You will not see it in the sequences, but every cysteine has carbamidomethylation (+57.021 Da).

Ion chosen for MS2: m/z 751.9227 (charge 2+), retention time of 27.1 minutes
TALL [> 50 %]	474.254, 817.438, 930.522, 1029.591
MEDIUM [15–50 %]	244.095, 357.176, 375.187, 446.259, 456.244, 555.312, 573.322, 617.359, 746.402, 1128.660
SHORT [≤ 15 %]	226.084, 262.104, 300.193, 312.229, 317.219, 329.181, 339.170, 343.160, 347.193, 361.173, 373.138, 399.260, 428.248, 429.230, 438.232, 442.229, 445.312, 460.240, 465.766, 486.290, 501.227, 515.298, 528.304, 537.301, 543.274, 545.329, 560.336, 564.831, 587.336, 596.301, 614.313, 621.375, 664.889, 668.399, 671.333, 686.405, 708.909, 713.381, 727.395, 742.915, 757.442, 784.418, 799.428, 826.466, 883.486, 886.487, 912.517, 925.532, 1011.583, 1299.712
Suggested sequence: SSSIVVIAEGDKIGK (confidence 99%)
Chemical formula: C65H115N17O23 | Precursor error: -2.9 ppm | Protein match: ATP-dependent 6-phosphofructokinase (pfkA, A0A1G5HEW4) | Residues: 219-233
Explained peaks: 817.438 y8 | 930.522 y9 | 1029.591 y10 | 474.254 b5 | 375.187 b4 | 1128.660 y11 | 357.176 b4-H2O | 746.402 y7 | 617.359 y6 | 573.322 b6 | 456.244 b5-H2O | 555.312 b6-H2O | 244.095 b3-H2O | 446.259 a5 | 347.193 a4 | 686.405 b7 | 262.104 b3 | 445.312 y4 | 564.831 y11++ | 664.889 y13++ | 545.329 a6 | 621.375 y12++ | 300.193 y3-NH3 | 317.219 y3 | 912.517 y9-H2O | 399.260 internal SIVV | 668.399 b7-H2O | 799.428 y8-H2O | 757.442 b8 | 742.915 precursor-H2O++ | 515.298 y10++ | 1011.583 y10-H2O | 560.336 y5 | 465.766 y9++ | 886.487 b9 | 1299.712 b13 | 312.229 internal IVV

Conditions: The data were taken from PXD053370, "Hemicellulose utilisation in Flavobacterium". The biological material was derived from Flavobacterium sp. F52. Conditions of this sample: strain: DSM2064 (UW101); material: whole cells; medium: minimal A medium with glucose. Protease used: trypsin. Note that the instrument was Orbitrap Fusion.